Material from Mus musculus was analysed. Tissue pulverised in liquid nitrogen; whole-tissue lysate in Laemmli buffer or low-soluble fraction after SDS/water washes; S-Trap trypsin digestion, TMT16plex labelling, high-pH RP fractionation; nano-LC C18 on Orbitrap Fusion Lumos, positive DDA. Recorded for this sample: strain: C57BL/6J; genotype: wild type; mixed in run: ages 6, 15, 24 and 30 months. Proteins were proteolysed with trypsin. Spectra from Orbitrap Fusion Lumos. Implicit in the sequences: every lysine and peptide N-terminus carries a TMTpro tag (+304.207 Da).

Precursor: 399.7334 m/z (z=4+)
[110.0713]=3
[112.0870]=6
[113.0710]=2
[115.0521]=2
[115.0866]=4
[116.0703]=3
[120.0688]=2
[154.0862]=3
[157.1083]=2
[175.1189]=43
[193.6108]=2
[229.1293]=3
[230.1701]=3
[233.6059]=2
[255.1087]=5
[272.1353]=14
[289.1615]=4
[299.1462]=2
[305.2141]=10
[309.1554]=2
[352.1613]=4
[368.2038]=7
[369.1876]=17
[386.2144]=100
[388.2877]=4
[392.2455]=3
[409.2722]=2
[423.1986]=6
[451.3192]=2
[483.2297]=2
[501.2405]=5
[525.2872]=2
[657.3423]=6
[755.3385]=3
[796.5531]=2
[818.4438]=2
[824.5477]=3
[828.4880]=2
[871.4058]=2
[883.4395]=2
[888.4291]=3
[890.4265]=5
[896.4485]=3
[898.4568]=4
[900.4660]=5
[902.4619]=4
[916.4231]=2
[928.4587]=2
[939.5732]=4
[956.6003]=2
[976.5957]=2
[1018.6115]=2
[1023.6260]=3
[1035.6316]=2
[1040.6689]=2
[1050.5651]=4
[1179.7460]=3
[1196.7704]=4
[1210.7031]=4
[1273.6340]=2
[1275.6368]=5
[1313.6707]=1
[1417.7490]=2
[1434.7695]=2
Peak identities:
| m/z | ion |
|---|---|
| 175.1189 | y1 |
| 289.1615 | y2 |
| 386.2144 | y3 |
| 193.6108 | y3++ |
| 501.2405 | y4 |
| 657.3423 | y5 |
| 392.2455 | b1 |
| 824.5477 | b2 |
| 939.5732 | b3 |
| 1210.7031 | b5 |
| 157.1083 | y1-H2O |
| 272.1353 | y2-NH3 |
| 368.2038 | y3-H2O |
| 369.1876 | y3-NH3 |
| 483.2297 | y4-H2O |
| 755.3385 | y6-NH3 |
| 796.5531 | a2 |
| 112.0870 | imm. R-NH3 |
| 305.2141 | cleaved tag |
Possible sequences:
* SKDRDPNR (0.99)
PTMs: only the fixed ones; Monoisotopic mass: 1594.9036 Da; Matched intensity: 65%; Bond coverage: 7 of 7; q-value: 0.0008; Source protein: RNA-binding protein 27 (Rbm27, Q5SFM8); Location: 187-194; Organism: Mus musculus; Residues whose order the peaks leave open: none